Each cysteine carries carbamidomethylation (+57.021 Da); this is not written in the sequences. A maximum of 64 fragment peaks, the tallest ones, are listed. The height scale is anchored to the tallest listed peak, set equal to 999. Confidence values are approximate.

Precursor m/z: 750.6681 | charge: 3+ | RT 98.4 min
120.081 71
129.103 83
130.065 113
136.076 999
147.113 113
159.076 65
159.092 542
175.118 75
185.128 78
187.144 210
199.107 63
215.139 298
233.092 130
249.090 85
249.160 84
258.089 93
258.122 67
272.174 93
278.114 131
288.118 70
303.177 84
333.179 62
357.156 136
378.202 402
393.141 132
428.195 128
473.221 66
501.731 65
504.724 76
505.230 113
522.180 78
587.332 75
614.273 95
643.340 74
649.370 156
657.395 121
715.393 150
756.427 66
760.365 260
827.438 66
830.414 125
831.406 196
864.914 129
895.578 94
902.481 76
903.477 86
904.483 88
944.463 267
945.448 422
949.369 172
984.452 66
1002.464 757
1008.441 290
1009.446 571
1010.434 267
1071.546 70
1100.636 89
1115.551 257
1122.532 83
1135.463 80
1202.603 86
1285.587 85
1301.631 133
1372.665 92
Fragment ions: 136.08 immonium Y; 1002.46 y10; 159.09 immonium W; 945.45 y9; 1115.55 y11; 949.37 b8; 715.39 y7; 1301.63 y12; 393.14 b3; 278.11 b2; 864.91 y16(2+); 428.20 int. PCVA; 830.41 y8; 147.11 y1; 614.27 int. PCVAW; 258.09 int. PC; 1372.67 y13; 129.10 y1-18; 1135.46 b9; 522.18 b4; 587.33 y5; 120.08 immonium F; 258.12 int. AW; 984.45 y10-18; 473.22 y9(2+); 501.73 y10(2+)
Proposed peptides:
- YNDEPCVAWLGN(deam)DGAGHFVK [0.95]
Modifications: deamidation on N12 | Elemental formula: C100H140N26O32S | Calculated monoisotopic mass: 2248.9848 Da | Mass error: -1.0 ppm | Bonds covered: 12 of 19 | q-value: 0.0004 | Measured neutral mass: 2248.982 Da | Order not shown by the fragments: Y1-N2, P5-V7, G14-A15, G16-V19

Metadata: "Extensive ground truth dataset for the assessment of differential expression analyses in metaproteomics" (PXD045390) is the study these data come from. Peptides were generated by digestion with trypsin. The mass spectrometer used was Orbitrap Exploris 480, with HCD as the fragmentation method.